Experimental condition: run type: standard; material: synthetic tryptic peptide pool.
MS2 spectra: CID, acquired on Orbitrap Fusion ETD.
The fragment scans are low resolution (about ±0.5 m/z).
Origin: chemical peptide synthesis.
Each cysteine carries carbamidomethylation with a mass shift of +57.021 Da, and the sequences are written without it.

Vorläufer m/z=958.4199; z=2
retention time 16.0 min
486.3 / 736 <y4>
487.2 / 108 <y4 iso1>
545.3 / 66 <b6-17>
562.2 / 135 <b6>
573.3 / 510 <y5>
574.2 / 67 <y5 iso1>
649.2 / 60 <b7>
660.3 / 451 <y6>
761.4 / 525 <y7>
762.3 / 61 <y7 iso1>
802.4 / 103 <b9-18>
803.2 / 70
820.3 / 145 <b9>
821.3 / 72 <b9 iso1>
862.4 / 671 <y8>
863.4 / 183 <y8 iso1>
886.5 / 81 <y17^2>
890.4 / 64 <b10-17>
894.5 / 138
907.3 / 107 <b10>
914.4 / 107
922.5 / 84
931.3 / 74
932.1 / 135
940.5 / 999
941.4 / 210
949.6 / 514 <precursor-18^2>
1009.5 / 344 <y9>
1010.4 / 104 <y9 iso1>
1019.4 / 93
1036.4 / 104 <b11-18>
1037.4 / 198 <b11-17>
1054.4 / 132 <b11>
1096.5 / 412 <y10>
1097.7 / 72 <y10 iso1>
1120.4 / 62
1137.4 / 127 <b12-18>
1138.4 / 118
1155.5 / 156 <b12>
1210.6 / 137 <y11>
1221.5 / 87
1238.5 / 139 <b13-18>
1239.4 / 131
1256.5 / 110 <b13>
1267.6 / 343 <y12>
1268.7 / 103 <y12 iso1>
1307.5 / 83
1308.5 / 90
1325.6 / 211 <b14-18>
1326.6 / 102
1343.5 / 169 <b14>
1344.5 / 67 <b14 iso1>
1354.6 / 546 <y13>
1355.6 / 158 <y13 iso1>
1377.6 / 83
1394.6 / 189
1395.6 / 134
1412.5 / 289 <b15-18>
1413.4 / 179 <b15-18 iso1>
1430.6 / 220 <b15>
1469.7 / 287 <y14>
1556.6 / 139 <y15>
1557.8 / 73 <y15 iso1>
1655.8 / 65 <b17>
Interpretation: SGNTSDSGNSFTTSSPQNK
Conf.: almost certain
Modifications: none | Elemental formula: C75H118N24O35 | Calculated monoisotopic mass: 1914.8191 Da | Precursor mass error: +3.2 ppm | Cleavages seen: 14 of 18 | Observed mass: 1914.825 Da | Peptide ends: one end was not made by the enzyme